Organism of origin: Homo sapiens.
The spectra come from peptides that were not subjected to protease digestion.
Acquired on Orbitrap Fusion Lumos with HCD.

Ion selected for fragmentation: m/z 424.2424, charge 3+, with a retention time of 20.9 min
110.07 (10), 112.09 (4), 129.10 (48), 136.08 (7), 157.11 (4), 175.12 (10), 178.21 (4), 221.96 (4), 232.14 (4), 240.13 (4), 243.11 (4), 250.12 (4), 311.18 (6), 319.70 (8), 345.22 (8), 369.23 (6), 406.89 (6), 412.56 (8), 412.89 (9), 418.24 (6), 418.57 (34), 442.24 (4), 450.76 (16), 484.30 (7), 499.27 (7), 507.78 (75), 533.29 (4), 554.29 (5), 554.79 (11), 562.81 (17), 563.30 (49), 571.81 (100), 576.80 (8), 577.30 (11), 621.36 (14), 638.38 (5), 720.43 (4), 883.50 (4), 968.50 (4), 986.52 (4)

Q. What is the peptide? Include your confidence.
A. KQNYVHRIGR
Certainty: 99%
Lower-ranked matches: none

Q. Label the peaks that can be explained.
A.
ion	m/z
y(1)	175.12
y(2)	232.14
y(3)	345.22
y(5)	638.38
y(5)++	319.70
y(6)++	369.23
y(7)++	450.76
y(8)++	507.78
y(9)++	571.81
y(1)-H2O	157.11
y(4)-NH3	484.30
y(5)-NH3	621.36
y(5)-NH3++	311.18
y(6)-NH3	720.43
y(7)-NH3	883.50
y(7)-NH3++	442.24
y(8)-NH3++	499.27
y(9)-NH3++	563.30
b(2)-NH3	240.13
prec-H2O+++	418.24
prec-NH3+++	418.57
QN internal	243.11
imm(H)	110.07
imm(R-NH3)	112.09
imm(Y)	136.08

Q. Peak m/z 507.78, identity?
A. The ion y(8)++ accounts for m/z 507.78: the last 8 residues (NYVHRIGR), charge 2+.

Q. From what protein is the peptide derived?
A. ATP-dependent RNA helicase DDX1 (DDX1, Q92499), residues 596 to 605.